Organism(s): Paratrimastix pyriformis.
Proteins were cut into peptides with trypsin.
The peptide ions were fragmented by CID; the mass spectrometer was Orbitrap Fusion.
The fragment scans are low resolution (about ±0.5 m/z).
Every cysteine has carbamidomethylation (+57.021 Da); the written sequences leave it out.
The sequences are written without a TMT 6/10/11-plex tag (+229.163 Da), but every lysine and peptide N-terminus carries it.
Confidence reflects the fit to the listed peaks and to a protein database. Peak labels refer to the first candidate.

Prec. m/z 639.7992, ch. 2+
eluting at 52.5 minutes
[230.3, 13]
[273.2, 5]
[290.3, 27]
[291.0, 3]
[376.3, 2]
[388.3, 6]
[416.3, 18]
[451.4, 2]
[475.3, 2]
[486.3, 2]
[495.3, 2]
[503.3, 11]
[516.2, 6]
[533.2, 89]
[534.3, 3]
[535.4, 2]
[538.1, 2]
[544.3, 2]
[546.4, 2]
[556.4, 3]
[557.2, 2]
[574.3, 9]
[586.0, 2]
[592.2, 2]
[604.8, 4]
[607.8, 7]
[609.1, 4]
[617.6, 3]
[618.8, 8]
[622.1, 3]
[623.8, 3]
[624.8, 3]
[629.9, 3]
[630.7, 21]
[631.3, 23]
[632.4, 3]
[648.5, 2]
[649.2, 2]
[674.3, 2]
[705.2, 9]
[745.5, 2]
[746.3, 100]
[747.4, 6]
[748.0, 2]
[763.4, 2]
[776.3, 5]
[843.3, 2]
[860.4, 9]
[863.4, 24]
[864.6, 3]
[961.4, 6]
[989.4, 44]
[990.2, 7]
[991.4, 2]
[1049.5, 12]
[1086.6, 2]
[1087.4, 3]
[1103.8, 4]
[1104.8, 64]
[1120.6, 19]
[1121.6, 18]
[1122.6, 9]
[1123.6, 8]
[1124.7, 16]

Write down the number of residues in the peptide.
Its length is 9 residues.

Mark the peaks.
290.3 -> y2 +DR | 533.2 -> y4 +NE | 705.2 -> y6 +GD | 776.3 -> y7 +A | 863.4 -> y8 +S | 416.3 -> b1 +W | 503.3 -> b2 +S | 574.3 -> b3 +A | 746.3 -> b5 +GD | 860.4 -> b6 +N | 989.4 -> b7 +E | 273.2 -> y2-NH3 | 516.2 -> y4-NH3 | 556.4 -> b3-H2O | 1086.6 -> b8-H2O | 1087.4 -> b8-NH3 | 388.3 -> a1 | 475.3 -> a2 | 546.4 -> a3 | 630.7 -> parent-H2O(2+) | 534.3 -> y4+i | 747.4 -> b5+i

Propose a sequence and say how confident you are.
1. WSAGDNEDR: 99%

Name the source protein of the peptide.
DNA double-strand break repair Rad50 ATPase (PAPYR_5885, A0ABQ8UKV2), residues 7041 to 7049 (not unique: other genes encoding it, 2).

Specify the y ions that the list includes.
y2, y4, y6, y7 and y8.

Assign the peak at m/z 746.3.
The ion b5 gives the peak at m/z 746.3; it corresponds to the first 5 residues (WSAGD), charge 1+.

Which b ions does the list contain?
b1, b2, b3, b5, b6 and b7.